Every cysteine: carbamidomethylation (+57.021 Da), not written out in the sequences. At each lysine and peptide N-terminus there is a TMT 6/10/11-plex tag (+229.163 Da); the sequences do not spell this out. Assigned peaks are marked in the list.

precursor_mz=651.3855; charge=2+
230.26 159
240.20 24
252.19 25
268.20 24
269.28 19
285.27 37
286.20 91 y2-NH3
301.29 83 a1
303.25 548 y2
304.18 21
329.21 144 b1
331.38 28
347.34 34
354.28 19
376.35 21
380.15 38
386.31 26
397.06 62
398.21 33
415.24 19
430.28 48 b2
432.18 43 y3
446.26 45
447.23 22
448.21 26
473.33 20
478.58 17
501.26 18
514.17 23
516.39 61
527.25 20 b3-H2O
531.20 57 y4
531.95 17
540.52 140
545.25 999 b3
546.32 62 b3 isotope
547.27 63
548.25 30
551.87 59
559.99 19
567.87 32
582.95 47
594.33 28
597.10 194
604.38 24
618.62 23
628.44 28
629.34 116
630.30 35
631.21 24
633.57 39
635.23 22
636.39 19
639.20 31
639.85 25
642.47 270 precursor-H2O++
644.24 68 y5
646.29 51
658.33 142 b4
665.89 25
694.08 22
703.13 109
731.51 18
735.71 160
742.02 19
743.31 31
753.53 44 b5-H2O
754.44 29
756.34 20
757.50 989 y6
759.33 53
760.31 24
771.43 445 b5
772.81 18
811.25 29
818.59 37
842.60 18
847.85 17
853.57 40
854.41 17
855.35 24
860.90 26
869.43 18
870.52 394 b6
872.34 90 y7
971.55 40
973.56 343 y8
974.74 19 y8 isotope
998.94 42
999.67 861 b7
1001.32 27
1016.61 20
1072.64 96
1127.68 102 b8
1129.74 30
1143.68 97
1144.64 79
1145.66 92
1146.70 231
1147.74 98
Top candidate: VTDLLVEQR, probability 99%
Formula: C54[13C]4H101N14[15N]O18
Calculated monoisotopic mass: 1300.7554 Da
Precursor error: +0.8 ppm
Matched intensity: 63%
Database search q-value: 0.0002
Organism: Paratrimastix pyriformis
Neutral mass: 1300.756 Da

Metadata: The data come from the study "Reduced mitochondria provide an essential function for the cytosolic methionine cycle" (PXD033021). The sample was prepared from Paratrimastix pyriformis. The sample: material: cells; tmt channels: differential centrifugation subcellular fractions (LOPIT). Proteins were digested with trypsin. Spectra were recorded on Orbitrap Fusion using CID fragmentation. MS2 resolution: low (0.5 m/z tolerance).